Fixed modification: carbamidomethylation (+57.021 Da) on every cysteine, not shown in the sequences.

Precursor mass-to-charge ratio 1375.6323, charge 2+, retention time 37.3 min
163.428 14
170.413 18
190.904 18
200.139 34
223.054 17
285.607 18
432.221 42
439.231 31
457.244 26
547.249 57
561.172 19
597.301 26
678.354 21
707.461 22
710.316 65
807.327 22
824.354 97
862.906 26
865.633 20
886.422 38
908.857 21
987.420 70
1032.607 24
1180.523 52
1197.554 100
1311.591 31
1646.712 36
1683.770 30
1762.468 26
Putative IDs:
- NLQTASMASVTSM[Oxidation]TNPLYNYDGNNK | 85%
Modifications: oxidation on M13
Mass error: +6.4 ppm
Backbone bonds with an ion: 9 of 24
Protein: Uncharacterized protein (Fjoh_0601, A5FMD1)
Residues: 1576-1600
Peak labels:
| m/z | ion |
|---|---|
| 1197.554 | y(10) |
| 824.354 | y(7) |
| 987.420 | y(8) |
| 710.316 | y(6) |
| 547.249 | y(5) |
| 1180.523 | y(10)-NH3 |
| 432.221 | y(4) |
| 1646.712 | y(14) |
| 200.139 | a(2) |
| 1311.591 | y(11) |
| 439.231 | b(4)-H2O |
| 1683.770 | y(15)-CH4SO |
| 457.244 | b(4) |
| 597.301 | b(6)-H2O |
| 807.327 | y(7)-NH3 |

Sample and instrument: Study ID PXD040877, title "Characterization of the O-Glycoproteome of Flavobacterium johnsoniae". Sample organism: Flavobacterium johnsoniae UW101. Sample details: strain: UW101; extract: SDS-PAGE gel bands, trypsin digest. The enzyme used for digestion was trypsin. Acquired on Orbitrap Fusion Lumos.